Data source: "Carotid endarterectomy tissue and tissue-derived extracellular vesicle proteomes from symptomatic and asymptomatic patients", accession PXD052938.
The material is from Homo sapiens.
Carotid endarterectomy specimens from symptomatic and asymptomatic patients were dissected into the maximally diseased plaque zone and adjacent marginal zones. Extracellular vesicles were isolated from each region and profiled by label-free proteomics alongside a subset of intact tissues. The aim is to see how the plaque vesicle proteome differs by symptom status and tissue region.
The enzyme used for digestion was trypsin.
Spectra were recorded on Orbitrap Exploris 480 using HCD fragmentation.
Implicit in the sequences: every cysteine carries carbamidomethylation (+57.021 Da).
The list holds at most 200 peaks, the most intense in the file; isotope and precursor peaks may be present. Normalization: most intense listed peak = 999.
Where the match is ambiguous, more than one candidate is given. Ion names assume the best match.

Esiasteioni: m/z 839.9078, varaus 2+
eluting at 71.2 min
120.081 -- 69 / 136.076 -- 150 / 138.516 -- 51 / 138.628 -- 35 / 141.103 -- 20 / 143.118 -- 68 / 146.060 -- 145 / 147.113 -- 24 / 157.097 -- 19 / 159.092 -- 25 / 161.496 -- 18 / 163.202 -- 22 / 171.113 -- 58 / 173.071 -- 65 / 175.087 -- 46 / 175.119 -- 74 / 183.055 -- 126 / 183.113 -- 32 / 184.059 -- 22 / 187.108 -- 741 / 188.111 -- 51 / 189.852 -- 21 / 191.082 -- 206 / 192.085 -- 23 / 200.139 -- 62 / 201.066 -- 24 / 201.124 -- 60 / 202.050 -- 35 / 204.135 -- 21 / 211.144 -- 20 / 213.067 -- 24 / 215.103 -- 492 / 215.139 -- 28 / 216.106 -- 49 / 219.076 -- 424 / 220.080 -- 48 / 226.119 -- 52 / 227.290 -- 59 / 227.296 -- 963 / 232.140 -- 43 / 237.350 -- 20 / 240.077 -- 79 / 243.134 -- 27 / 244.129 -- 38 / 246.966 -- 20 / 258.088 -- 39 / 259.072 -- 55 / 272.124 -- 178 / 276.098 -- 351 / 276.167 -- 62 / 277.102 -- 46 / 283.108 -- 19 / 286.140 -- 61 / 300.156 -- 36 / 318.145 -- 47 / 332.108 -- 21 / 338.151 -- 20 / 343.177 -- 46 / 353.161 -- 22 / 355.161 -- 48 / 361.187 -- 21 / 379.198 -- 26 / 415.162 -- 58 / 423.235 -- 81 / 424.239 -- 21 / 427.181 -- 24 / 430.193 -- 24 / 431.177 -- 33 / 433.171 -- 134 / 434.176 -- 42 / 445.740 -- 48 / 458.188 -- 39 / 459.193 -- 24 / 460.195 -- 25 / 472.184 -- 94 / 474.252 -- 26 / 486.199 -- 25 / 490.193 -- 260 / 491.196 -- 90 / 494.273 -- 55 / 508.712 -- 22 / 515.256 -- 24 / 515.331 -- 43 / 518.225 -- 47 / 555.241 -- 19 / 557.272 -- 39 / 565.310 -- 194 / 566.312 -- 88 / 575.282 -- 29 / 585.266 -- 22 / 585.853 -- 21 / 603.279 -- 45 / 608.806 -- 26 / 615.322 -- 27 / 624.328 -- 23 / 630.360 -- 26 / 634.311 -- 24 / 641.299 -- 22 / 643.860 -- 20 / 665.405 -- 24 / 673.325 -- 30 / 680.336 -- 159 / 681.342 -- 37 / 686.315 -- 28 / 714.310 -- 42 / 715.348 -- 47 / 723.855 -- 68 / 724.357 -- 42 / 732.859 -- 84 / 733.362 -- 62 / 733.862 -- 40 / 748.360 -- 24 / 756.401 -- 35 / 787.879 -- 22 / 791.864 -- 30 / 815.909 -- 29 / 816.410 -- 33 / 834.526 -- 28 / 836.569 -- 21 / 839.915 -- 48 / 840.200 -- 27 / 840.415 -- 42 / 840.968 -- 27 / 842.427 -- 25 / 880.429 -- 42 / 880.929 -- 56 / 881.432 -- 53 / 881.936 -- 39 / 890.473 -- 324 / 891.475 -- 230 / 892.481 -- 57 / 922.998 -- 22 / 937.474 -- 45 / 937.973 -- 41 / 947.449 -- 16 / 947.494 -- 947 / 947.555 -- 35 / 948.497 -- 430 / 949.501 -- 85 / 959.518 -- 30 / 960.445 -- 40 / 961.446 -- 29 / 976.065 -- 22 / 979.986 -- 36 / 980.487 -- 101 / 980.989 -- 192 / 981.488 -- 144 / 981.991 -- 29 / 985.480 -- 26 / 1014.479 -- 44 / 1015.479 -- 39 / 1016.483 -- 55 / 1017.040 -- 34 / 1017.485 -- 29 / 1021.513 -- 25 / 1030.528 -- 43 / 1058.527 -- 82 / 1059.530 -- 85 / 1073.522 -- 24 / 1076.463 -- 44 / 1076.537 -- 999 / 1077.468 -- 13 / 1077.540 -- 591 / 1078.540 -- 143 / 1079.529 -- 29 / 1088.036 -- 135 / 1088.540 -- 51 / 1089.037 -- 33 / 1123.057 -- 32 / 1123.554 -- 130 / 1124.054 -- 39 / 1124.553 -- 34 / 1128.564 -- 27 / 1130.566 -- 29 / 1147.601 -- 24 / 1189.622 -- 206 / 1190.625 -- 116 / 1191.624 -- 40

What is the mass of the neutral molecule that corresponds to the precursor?
1677.801 Da, from (m/z − 1.00728) × 2.

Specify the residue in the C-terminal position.
Arginine [R].

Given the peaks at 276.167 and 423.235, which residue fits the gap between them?
The residue mass of phenylalanine (F) is 147.068, which matches the gap of 147.068.

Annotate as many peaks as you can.
y1 (175.119); y2 (276.167); y3 (423.235); y4 (494.273); y5 (565.310); y6 (680.336); y8 (890.473); y8(2+) (445.740); y9 (947.494); y9(2+) (474.252); y10 (1076.537); y11 (1189.622); y13(2+) (732.859); b2 (215.103); b3 (433.171); b4 (490.193); b5 (603.279); y10-H2O (1058.527); y13-H2O(2+) (723.855); b3-H2O (415.162); b4-H2O (472.184); b5-H2O (585.266); b6-H2O (714.310); a2 (187.108); a5 (575.282); int GI-CO (143.118); int GI (171.113); int PI (211.144); int IE-CO (215.139); int IE (243.134); int W[Dioxidation]G (276.098); int GIE (300.156); int VW[Dioxidation] (318.145); int W[Dioxidation]GIE (518.225); immonium F (120.081); immonium W (159.092); a2+i (188.111); b2+i (216.106); int W[Dioxidation]G+i (277.102); y3+i (424.239); b3+i (434.176); b4+i (491.196); y5+i (566.312); y6+i (681.342); y13-H2O(2+)+i (724.357); y13(2+)+i (733.362); y13(2+)+2i (733.862); y8+i (891.475); y8+2i (892.481); y9+i (948.497); y9+2i (949.501); y10-H2O+i (1059.530); y10+i (1077.540); y10+2i (1078.540); y11+i (1190.625); y11+2i (1191.624)

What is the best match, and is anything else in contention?
#1 DVW[Dioxidation]GIEGPIDAAFTR (probable)

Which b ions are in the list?
b2, b3, b4 and b5.

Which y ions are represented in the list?
y1, y2, y3, y4, y5, y6, y8, y9, y10, y11 and y13.

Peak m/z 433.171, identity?
The peak at m/z 433.171 is the ion b3, which here means the first 3 residues (DVW), charge 1+.